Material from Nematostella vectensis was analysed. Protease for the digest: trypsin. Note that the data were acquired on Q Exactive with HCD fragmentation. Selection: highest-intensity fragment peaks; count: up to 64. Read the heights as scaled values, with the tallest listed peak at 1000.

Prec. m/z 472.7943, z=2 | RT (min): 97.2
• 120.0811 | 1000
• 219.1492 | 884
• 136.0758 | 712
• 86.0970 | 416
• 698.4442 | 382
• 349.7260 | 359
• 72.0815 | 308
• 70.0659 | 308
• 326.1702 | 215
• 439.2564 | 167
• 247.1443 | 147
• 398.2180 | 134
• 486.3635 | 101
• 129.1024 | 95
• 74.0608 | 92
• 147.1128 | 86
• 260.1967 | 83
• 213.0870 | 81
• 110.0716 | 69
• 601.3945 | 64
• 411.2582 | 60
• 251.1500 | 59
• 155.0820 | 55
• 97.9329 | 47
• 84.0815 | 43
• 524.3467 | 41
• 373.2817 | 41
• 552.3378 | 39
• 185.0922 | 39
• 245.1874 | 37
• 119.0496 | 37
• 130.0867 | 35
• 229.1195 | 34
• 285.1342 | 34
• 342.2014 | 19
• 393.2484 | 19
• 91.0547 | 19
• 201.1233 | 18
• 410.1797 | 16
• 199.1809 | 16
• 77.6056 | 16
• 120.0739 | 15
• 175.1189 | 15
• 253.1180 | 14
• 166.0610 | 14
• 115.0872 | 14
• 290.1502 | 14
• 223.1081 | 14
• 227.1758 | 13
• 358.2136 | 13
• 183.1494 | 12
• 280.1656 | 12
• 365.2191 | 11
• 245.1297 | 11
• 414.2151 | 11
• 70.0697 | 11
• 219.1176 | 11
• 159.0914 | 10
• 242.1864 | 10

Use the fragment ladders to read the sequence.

The neutral mass is 943.574 Da for the 2+ precursor at m/z 472.7943.

y ladder, starting at 19.018 for water plus a proton, read from the C-terminus:
y1 147.1128: +128.0950 = K
y2 260.1967: +113.0839 = L/I
y3 373.2817: +113.0850 = L/I
y4 486.3635: +113.0818 = L/I
y5 601.3945: +115.0310 = D
y6 698.4442: +97.0497 = P
Intact peptide (MH+) less the final y ion: 246.14 = a gap consistent with F + V

These singly charged ions give only part of the sequence: [246.14 Da]PDLLLK. Mass does not tell L from I, so L stands for either.

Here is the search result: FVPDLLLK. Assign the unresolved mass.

FV weighs 246.137, for the gap of 246.14.
Its calculated mass is 943.574 Da, and the precursor gives 943.574.

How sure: very high, 99%
Fragment annotation:
- imm F, 120.0811
- a2, 219.1492
- imm L/I, 86.0970
- y6, 698.4442
- y6 2+, 349.7260
- imm V, 72.0815
- imm P, 70.0659
- int. PDL, 326.1702
- int. PDLL, 439.2564
- b2, 247.1443
- y4, 486.3635
- y1-H2O, 129.1024
- y1, 147.1128
- y2, 260.1967
- int. PD, 213.0870
- y5, 601.3945
- imm K-NH3, 84.0815
- y3, 373.2817
- int. PDLLL, 552.3378
- int. PD-CO, 185.0922
- y1-NH3, 130.0867
- int. DL, 229.1195
- int. DLL, 342.2014
- int. DL-CO, 201.1233
- int. LL-CO, 199.1809
- int. LL, 227.1758
- y2-H2O, 242.1864